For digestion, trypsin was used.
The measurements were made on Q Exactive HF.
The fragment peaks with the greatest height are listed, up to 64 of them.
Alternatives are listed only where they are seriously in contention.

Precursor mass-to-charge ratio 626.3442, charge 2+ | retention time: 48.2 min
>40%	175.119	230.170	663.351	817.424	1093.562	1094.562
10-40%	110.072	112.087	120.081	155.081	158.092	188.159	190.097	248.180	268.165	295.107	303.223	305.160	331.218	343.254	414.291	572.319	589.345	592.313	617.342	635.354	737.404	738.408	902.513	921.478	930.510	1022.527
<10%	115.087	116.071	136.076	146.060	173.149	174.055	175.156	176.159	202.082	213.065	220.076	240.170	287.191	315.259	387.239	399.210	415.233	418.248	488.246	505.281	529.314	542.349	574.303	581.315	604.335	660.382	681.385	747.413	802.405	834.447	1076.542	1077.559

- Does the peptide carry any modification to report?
  Yes. Present: a TMT 6/10/11-plex tag on the N-terminus.

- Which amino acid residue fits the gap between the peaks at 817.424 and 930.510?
  Between the peaks lies a gap of 113.086, matching leucine or isoleucine (L/I), for which the residue mass is 113.084.

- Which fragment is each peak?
  175.12 y1; 589.35 y5; 660.38 y6; 747.41 y7; 834.45 y8; 921.48 y9; 331.22 b1; 418.25 b2; 505.28 b3; 592.31 b4; 663.35 b5; 817.42 b7; 930.51 b8; 158.09 y1-NH3; 305.16 y2-NH3; 572.32 y5-NH3; 574.30 b4-H2O; 303.22 a1; 635.35 a5; 902.51 a8; 617.34 precursor-H2O^2+; 155.08 PG internal; 268.17 PGL internal; 415.23 PGLF internal; 112.09 R-NH3 immonium; 120.08 F immonium; 230.17 intact tag

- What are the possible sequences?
  [+229.1629]-TSSSAPGLFR - confident

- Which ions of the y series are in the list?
  y1, y5, y6, y7, y8 and y9.

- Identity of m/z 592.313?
  m/z 592.313, ion b4, the first 4 residues (TSSS), charge 1+.

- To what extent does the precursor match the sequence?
  Computed m/z 626.3484, giving -6.7 ppm error.